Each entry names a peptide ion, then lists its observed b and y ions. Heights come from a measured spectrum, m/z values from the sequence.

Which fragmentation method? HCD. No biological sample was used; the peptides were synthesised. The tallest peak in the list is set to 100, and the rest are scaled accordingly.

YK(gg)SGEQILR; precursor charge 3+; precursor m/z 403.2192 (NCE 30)
136.07 | 73 (imm(Y))
175.12 | 67 (y1)
201.15 | 3 (y3 2+)
265.18 | 2 (y4 2+)
275.63 | 1 (b4 2+)
288.20 | 100 (y2)
340.16 | 11 (b5 2+)
401.29 | 95 (y3)
406.21 | 13 (b2)
493.24 | 8 (b3)
522.79 | 1 (y8 2+)
529.35 | 41 (y4)
550.26 | 8 (b4)
658.39 | 4 (y5)
679.30 | 17 (b5)
715.41 | 6 (y6)
802.44 | 11 (y7)
807.36 | 9 (b6)

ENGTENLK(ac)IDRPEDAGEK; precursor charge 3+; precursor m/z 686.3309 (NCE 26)
147.11 | 5 (y1)
244.09 | 9 (b2)
276.16 | 1 (y2)
333.18 | 1 (y3)
402.16 | 1 (b4)
404.21 | 17 (y4)
451.22 | 8 (y8 2+)
508.74 | 18 (y9 2+)
565.28 | 39 (y10 2+)
650.33 | 69 (y11 2+)
656.83 | 2 (b11 2+)
706.87 | 45 (y12 2+)
745.34 | 7 (y7)
763.89 | 100 (y13 2+)
828.42 | 91 (y14 2+)
878.94 | 27 (y15 2+)
901.44 | 2 (y8)
907.45 | 85 (y16 2+)
955.94 | 4 (b17 2+)
964.47 | 7 (y17 2+)
1129.55 | 2 (y10)

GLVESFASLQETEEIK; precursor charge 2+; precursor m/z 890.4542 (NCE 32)
147.11 | 19 (y1)
171.11 | 51 (b2)
260.20 | 16 (y2)
270.18 | 45 (b3)
389.24 | 13 (y3)
399.22 | 13 (b4)
486.26 | 11 (b5)
518.28 | 22 (y4)
619.33 | 37 (y5)
633.32 | 5 (b6)
704.36 | 5 (b7)
748.37 | 33 (y6)
876.43 | 38 (y7)
989.51 | 41 (y8)
1076.55 | 96 (y9)
1147.58 | 100 (y10)
1294.65 | 59 (y11)
1381.68 | 73 (y12)
1510.73 | 38 (y13)

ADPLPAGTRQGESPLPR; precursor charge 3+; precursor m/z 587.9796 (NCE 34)
187.07 | 2 (b2)
284.12 | 6 (b3)
397.21 | 1 (b4)
569.34 | 3 (y5)
599.32 | 6 (y11 2+)
634.84 | 9 (y12 2+)
683.37 | 100 (y13 2+)
739.91 | 5 (y14 2+)
788.43 | 14 (y15 2+)